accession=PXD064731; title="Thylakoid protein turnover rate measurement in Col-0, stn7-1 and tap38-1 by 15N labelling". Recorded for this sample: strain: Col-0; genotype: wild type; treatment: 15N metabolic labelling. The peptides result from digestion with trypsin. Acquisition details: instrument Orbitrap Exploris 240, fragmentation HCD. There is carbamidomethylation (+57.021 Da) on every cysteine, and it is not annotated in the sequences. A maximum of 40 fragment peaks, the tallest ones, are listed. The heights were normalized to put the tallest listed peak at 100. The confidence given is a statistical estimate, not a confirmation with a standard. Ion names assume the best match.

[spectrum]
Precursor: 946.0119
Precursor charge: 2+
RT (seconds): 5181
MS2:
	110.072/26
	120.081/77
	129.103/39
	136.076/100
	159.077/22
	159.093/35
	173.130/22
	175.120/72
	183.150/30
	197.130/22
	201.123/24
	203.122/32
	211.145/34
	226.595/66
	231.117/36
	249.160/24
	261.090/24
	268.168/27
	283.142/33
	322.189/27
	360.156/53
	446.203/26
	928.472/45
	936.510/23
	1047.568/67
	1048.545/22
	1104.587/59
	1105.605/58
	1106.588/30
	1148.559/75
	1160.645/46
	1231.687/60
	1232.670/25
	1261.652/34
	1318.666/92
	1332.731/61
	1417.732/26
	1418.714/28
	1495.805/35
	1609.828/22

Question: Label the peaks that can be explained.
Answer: 120.081 -> Imm-F | 136.076 -> Imm-Y | 159.093 -> Imm-W | 175.120 -> y1+ | 183.150 -> a2+ | 211.145 -> b2+ | 283.142 -> internal-PAN | 446.203 -> internal-PANY | 928.472 -> b9-NH3+ | 1047.568 -> y8+ | 1160.645 -> y9+ | 1231.687 -> y10+ | 1332.731 -> y11+ | 1495.805 -> y12+ | 1609.828 -> y13+

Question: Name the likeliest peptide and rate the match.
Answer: IPANYTALTPLWFLDR 0.99

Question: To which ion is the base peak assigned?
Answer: Peak at m/z 136.076, assigned Imm-Y: the immonium ion of tyrosine.

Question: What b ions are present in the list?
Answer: b2.

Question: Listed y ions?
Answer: y1, y8, y9, y10, y11, y12 and y13.